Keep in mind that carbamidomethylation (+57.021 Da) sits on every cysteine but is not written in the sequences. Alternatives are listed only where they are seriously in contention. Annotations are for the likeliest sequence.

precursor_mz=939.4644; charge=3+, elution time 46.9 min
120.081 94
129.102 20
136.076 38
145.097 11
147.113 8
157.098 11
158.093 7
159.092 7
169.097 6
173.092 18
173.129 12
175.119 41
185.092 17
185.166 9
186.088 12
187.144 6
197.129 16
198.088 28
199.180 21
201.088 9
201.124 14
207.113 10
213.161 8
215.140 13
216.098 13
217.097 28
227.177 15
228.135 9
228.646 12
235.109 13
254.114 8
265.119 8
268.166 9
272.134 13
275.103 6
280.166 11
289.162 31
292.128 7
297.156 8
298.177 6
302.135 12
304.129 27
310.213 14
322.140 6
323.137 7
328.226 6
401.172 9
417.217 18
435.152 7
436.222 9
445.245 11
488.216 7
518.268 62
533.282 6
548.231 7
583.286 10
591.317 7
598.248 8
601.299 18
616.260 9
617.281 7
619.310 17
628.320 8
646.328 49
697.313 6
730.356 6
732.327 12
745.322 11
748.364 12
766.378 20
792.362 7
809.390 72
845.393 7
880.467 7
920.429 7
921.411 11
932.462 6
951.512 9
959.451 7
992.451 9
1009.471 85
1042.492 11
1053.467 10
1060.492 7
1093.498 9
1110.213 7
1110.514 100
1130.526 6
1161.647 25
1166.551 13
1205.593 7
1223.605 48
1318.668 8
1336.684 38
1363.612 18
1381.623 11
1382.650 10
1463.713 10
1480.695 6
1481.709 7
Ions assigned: y9 at 1110.514; F immonium at 120.081; y8 at 1009.471; y6 at 809.390; y4 at 518.268; y5 at 646.328; y10 at 1223.605; y1 at 175.119; y11 at 1336.684; Y immonium at 136.076; y2 at 289.162; internal-NT-H2O at 198.088; b2-H2O at 217.097; b3-H2O at 304.129; internal-LL-CO at 199.180; b7 at 766.378; b6-H2O at 601.299; b13-H2O at 1363.612; y3 at 417.217; internal-TA at 173.092; b6 at 619.310; internal-SP at 185.092; internal-LT-H2O at 197.129; internal-LL at 227.177; internal-LLT-H2O at 310.213; internal-SL at 201.124; internal-NT at 216.098; internal-LT at 215.140; b2 at 235.109; y2-NH3 at 272.134; internal-TAE at 302.135; internal-SL-CO at 173.129; b7-H2O at 748.364; internal-SP-CO at 157.098; y7-NH3 at 921.411; internal-PSLF at 445.245; internal-PSL-H2O at 280.166; b13 at 1381.623; internal-TA-CO at 145.097; a2 at 207.113; internal-VL-CO at 185.166; y8-NH3 at 992.451; y9-NH3 at 1093.498; internal-AE at 201.088; internal-IN at 228.135; y11-H2O at 1318.668; internal-VL at 213.161; y5-H2O at 628.320; b5-H2O at 488.216; b14 iso1 at 1481.709; a6 at 591.317; y6-NH3 at 792.362; internal-YQ at 292.128; internal-FGDD at 435.152; y1-NH3 at 158.093; y10-H2O at 1205.593; b14 at 1480.695; internal-LLT at 328.226; internal-LT-CO at 187.144; internal-PSL at 298.177; b3 at 322.140
Top hit: FSSPSLFGDDINTVLLTAEYQTQNR
Match confidence: 99%
Mods: none
Molecular formula: C124H190N32O43
Calculated mass: 2815.3665 Da
Cleavages seen: 15 of 24
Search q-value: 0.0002
Taxon: Gallus gallus
Neutral mass: 2815.371 Da
Order not shown by the fragments: F1-S2, P4-L6, G8-T13, A18-E19

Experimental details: Sampled organism(s): Gallus gallus. Culture cell pellets washed in PBS, lysed in SDS buffer, SDS-PAGE with in-gel trypsin digestion, C18 stage-tip cleanup; label-free LC-MS/MS on Orbitrap; protein-SIP analysis with Sipros4. The sample: material: enrichment culture cell pellet from caecal digesta; treatment: 13C-labelled myo-inositol, 1 mM; dose: 1 mM; time: 8 hour incubation; medium: anaerobic minimal medium, 39 °C. Protein digestion was performed with trypsin. Precursors were fragmented using HCD; instrument: Q Exactive HF.